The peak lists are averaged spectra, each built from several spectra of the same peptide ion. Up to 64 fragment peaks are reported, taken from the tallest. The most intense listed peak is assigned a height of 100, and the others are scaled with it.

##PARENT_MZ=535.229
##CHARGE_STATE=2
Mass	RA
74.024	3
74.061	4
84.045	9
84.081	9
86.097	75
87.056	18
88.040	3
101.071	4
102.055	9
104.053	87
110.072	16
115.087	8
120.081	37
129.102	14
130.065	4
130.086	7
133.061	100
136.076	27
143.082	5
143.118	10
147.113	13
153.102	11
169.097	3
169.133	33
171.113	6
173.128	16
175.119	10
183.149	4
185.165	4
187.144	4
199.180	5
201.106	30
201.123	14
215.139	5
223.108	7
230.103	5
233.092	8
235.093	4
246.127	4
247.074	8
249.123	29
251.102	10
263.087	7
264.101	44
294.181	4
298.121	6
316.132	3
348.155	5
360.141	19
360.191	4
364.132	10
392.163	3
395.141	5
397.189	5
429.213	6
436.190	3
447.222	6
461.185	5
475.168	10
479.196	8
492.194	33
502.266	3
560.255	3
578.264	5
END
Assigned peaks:
| m/z | ion |
|---|---|
| 133.061 | y1 +N |
| 264.101 | y2 +M |
| 395.141 | y3 +M |
| 492.194 | y4 +P |
| 251.102 | b2 +YS |
| 479.196 | b4 +MP |
| 578.264 | b5 +V |
| 247.074 | y2-NH3 |
| 475.168 | y4-NH3 |
| 233.092 | b2-H2O |
| 364.132 | b3-H2O |
| 461.185 | b4-H2O |
| 560.255 | b5-H2O |
| 223.108 | a2 |
| 235.093 | MM-CO internal |
| 263.087 | MM internal |
| 294.181 | PVP internal |
| 298.121 | SMP-H2O internal |
| 316.132 | SMP internal |
| 360.141 | PMM internal |
| 87.056 | immonium N |
| 104.053 | immonium M |
| 136.076 | immonium Y |
Best hit: YSMPVPMMN (confidence 99%)
Chemical formula: C46H72N10O13S3 | Calculated mass: 1068.4442 Da | Share of listed intensity explained: 49% | Bond coverage: 6 of 8 | Residues whose order the peaks leave open: Y1-S2, M3-P4

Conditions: Derived from Escherichia coli. The peptide ions were fragmented by HCD.